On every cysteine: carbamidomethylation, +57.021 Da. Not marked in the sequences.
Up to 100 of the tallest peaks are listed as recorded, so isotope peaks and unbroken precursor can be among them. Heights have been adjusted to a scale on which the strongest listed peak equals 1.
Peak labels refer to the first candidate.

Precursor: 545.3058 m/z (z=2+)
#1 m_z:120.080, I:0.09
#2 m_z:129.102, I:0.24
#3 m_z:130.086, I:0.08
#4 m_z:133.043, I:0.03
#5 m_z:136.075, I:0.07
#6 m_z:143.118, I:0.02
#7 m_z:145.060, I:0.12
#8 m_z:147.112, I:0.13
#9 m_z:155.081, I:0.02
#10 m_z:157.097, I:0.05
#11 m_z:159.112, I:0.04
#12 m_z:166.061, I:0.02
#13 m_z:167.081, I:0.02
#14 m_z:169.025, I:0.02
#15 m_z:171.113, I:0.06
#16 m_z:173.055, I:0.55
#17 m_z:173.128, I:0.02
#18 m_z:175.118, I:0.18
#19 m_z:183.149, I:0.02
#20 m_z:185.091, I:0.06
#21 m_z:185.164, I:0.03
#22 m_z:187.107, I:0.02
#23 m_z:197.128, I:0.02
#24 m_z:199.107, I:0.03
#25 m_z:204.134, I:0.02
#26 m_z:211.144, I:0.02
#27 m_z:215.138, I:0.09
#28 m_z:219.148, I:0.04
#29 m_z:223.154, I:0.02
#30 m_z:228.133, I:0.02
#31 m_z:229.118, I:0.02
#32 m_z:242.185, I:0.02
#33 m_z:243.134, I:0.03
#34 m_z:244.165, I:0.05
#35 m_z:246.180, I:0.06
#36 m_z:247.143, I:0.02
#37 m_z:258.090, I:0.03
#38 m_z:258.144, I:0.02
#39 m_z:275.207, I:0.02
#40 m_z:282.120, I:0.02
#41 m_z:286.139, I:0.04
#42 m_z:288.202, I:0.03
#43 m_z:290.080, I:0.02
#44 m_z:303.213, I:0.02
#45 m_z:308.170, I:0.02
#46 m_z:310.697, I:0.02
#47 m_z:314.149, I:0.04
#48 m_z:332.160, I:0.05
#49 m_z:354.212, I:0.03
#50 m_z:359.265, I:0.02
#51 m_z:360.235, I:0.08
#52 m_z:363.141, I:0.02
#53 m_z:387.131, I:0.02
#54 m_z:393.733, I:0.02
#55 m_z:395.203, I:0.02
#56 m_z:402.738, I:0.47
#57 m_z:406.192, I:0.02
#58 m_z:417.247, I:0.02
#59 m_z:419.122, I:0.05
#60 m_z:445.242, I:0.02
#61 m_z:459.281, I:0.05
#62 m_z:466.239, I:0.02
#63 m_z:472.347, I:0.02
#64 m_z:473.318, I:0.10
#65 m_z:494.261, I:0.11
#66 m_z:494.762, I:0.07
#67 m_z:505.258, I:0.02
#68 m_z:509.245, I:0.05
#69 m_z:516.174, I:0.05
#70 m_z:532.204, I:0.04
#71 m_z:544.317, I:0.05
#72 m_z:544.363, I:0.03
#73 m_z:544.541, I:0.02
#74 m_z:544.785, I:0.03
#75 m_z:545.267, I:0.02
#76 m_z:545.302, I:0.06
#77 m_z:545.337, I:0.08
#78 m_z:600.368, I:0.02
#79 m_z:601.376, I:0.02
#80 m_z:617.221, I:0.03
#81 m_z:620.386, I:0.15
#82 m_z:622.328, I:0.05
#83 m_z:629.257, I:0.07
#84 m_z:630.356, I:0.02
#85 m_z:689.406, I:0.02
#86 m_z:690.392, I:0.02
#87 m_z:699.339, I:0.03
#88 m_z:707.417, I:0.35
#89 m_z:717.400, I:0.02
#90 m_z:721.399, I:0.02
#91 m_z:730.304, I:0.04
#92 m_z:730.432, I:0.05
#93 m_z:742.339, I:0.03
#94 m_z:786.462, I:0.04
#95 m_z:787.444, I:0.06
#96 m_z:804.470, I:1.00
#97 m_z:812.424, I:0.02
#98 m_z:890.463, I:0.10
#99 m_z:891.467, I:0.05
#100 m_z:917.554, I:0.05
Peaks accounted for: 175.118 (y1); 303.213 (y2); 360.235 (y3); 473.318 (y4); 620.386 (y5); 310.697 (y5 2+); 707.417 (y6); 354.212 (y6 2+); 804.470 (y7); 402.738 (y7 2+); 917.554 (y8); 459.281 (y8 2+); 173.055 (b1); 286.139 (b2); 689.406 (y6-H2O); 690.392 (y6-NH3); 786.462 (y7-H2O); 787.444 (y7-NH3); 393.733 (y7-H2O 2+); 145.060 (a1); 258.144 (a2); 545.302 (precursor 2+); 143.118 (internal LG-CO); 157.097 (internal PS-CO); 167.081 (internal PS-H2O); 171.113 (internal LG); 183.149 (internal LP-CO); 185.091 (internal PS); 211.144 (internal LP); 314.149 (internal PSF-H2O); 332.160 (internal PSF); 445.242 (internal LPSF); 630.356 (internal PSFLGK); 120.080 (imm. F)
Best match: (carb)-ELPSFLGKR, 0.99
Modified residues: carbamylation on the N-terminus; Formula: C49H80N14O14; Theoretical neutral mass: 1088.5978 Da; Bonds covered: 8 of 8; Taxon: Homo sapiens

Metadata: Sample: Homo sapiens. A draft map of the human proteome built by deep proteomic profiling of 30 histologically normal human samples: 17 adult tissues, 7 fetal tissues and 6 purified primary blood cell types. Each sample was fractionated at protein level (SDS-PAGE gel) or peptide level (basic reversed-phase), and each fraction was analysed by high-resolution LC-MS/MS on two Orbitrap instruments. Conditions of this sample: clinical group: histologically normal; time: adult; material: natural killer cells; extract: basic reversed-phase peptide fractionation; method: basic reversed-phase fractionation, LTQ Orbitrap Elite; fraction: 16. The digestion used trypsin. Spectra were acquired by HCD fragmentation.